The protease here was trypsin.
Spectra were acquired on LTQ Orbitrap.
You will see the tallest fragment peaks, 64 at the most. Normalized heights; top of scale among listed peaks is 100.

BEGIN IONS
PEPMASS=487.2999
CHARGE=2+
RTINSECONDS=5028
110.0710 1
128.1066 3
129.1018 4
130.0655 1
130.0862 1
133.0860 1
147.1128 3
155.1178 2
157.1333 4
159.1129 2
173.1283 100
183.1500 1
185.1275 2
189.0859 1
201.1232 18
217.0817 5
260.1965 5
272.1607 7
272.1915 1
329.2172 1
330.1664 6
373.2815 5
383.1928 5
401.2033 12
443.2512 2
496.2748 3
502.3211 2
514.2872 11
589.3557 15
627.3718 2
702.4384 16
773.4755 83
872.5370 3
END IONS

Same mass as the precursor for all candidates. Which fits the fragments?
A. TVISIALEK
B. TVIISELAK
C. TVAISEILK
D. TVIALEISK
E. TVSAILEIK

The answer is C. Matched b and y ions: 4 for A, 4 for B, 10 for C, 6 for D and 6 for E.

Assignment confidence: almost certain
Peaks accounted for:
- y1-H2O, 129.1018
- y1-NH3, 130.0862
- y1, 147.1128
- internal-AI-CO, 157.1333
- a2, 173.1283
- internal-AI, 185.1275
- internal-SE-CO, 189.0859
- b2, 201.1232
- internal-SE, 217.0817
- y2, 260.1965
- b3, 272.1607
- internal-ISE, 330.1664
- y3, 373.2815
- internal-AISE, 401.2033
- internal-ISEI, 443.2512
- y4, 502.3211
- y5, 589.3557
- y6, 702.4384
- y7, 773.4755
- y8, 872.5370